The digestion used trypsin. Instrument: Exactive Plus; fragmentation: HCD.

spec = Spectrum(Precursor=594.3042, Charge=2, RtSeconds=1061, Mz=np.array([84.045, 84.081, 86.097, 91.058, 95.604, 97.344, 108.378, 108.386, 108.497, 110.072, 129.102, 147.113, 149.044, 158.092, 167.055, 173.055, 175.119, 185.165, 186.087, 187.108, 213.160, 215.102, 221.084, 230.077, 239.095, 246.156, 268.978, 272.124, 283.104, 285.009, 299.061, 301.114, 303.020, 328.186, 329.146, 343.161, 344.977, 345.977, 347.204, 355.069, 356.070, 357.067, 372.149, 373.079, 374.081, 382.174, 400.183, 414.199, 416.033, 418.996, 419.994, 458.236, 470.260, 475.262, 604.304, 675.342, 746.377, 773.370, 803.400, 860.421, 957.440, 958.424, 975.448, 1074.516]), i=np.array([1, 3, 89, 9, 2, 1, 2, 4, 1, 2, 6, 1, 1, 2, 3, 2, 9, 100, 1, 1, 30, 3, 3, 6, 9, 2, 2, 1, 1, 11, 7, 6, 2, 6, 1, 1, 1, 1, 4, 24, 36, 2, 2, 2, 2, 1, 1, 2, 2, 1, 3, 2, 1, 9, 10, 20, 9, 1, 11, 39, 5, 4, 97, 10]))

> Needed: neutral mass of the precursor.
The m/z less the proton mass (1.00728), all multiplied by 2, is 1186.594 Da.

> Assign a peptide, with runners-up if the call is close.
IVDGGAAEQTAR
Confidence in the match: 0.99
Close rivals: none close

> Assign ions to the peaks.
immonium E-18 = 84.045; immonium L/I = 86.097; y1-17 = 158.092; internal-DG = 173.055; y1 = 175.119; a2 = 185.165; internal-GGA = 186.087; internal-VD-28 = 187.108; b2 = 213.160; internal-VD = 215.102; internal-DGG = 230.077; y2 = 246.156; internal-VDG = 272.124; internal-DGGA = 301.114; b3 = 328.186; internal-AEQ = 329.146; y3 = 347.204; internal-AAEQ = 400.183; y4-17 = 458.236; y4 = 475.262; y5 = 604.304; y6 = 675.342; y7 = 746.377; y8 = 803.400; y9 = 860.421; y10-18 = 957.440; y10-17 = 958.424; y10 = 975.448; y11 = 1074.516

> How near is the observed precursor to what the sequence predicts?
The calculated m/z comes out at 594.3044, for an error of -0.3 ppm.

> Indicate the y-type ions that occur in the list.
y1, y2, y3, y4, y5, y6, y7, y8, y9, y10 and y11.

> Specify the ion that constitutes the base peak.
The signal at m/z 185.165 is annotated a2: the first 2 residues (IV), charge 1+, minus CO.

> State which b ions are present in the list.
b2 and b3.